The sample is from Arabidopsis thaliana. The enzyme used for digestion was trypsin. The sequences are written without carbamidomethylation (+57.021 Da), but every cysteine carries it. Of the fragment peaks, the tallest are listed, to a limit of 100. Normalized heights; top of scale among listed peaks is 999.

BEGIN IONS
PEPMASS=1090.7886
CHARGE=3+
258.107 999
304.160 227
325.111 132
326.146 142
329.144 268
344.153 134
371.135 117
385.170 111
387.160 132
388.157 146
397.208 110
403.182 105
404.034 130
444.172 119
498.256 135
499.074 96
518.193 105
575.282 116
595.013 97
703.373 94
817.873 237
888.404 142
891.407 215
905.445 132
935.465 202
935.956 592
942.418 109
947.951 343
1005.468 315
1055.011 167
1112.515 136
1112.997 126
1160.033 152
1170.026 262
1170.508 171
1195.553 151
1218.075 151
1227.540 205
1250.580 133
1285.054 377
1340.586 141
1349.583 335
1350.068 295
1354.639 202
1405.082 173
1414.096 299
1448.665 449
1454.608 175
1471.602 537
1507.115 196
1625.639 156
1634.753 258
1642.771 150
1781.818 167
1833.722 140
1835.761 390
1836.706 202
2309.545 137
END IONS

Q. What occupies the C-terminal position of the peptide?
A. Arginine, symbol R.

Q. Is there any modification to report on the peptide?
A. No, none.

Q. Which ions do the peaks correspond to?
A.
304.160 y2+
575.282 y5+
703.373 y6+
1448.665 y12+
1634.753 y14+
817.873 y14++
1781.818 y15+
891.407 y15++
947.951 y16++
1005.468 y17++
1055.011 y18++
1112.515 y19++
1170.026 y20++
1227.540 y21++
1285.054 y22++
1349.583 y23++
1414.096 y24++
1471.602 y25++
1507.115 y26++
258.107 b3+
329.144 b4+
444.172 b5+
1340.586 y23-H2O++
1405.082 y24-H2O++

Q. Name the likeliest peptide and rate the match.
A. DAAADEEDDDDVDLFGEETEEEKKAAEER - high

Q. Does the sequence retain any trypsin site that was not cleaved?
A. It contains 2, located after K23 and K24.

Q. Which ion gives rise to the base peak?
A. The peak at m/z 258.107 belongs to b3+, i.e. the first 3 residues (DAA), charge 1+.